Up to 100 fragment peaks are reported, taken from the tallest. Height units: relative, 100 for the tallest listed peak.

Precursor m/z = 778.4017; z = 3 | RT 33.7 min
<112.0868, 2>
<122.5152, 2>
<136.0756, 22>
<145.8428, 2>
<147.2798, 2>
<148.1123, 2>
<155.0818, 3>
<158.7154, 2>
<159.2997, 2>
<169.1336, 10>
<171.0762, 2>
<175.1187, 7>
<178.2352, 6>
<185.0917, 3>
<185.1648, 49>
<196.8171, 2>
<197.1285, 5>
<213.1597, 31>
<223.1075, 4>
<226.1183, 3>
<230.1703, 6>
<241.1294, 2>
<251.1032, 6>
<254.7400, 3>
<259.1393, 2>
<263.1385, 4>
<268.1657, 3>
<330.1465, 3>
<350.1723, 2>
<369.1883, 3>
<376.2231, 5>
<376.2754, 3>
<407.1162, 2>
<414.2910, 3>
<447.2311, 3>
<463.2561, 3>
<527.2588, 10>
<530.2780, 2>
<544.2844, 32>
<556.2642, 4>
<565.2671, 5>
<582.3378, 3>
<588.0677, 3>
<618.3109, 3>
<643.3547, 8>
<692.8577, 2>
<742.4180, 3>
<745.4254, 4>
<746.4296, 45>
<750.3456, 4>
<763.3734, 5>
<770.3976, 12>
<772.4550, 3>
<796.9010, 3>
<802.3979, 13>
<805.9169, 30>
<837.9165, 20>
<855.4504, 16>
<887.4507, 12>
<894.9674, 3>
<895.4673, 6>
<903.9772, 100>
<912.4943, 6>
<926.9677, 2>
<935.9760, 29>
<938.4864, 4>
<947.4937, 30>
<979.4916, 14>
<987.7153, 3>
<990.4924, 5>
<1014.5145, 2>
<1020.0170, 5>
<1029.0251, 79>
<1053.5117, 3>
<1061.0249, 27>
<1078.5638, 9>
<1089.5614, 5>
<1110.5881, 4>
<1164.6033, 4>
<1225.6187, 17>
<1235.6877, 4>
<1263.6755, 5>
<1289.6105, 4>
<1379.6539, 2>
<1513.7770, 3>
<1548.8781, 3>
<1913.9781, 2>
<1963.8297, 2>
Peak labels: 175.1187 y1+ | 447.2311 y4+ | 544.2844 y5+ | 643.3547 y6+ | 742.4180 y7+ | 1289.6105 y12+ | 802.3979 y15++ | 837.9165 y16++ | 887.4507 y17++ | 935.9760 y18++ | 979.4916 y19++ | 1061.0249 y20++ | 213.1597 b2+ | 376.2231 b3+ | 463.2561 b4+ | 895.4673 b17++ | 259.1393 y2-NH3+ | 527.2588 y5-NH3+ | 912.4943 y9-CH4SO+ | 1225.6187 y12-CH4SO+ | 770.3976 y15-CH4SO++ | 805.9169 y16-CH4SO++ | 855.4504 y17-CH4SO++ | 903.9772 y18-CH4SO++ | 926.9677 y18-H2O++ | 947.4937 y19-CH4SO++ | 1029.0251 y20-CH4SO++ | 185.1648 a2+ | 268.1657 int. PVA | 350.1723 int. VYS | 582.3378 int. PVAGTR | 112.0868 imm. R-NH3 | 136.0756 imm. Y
Peptide candidates:
1. IVYSPVAGTRPSESM[+15.9949]VVPGNTR (very high, 98%)
Formula: C100H165N29O33S; Monoisotopic mass: 2332.1845 Da; Precursor error: -0.5 ppm; Matched intensity: 72%; Bonds covered: 12 of 21; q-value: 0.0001; From protein: Collagen type XII alpha 1 chain (COL12A1, A0ABI7XGY5); Residues: 1965-1986; Precursor neutral mass: 2332.183 Da; Residues the ladder does not order: I1-V2, G8-R10, P11-M15, G19-T21

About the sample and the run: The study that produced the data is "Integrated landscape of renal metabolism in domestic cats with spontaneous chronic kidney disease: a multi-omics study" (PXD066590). The specimen is from Felis catus. Conditions of this sample: material: kidney medulla. Protein cleavage by trypsin. Note that the instrument was Orbitrap Fusion Lumos.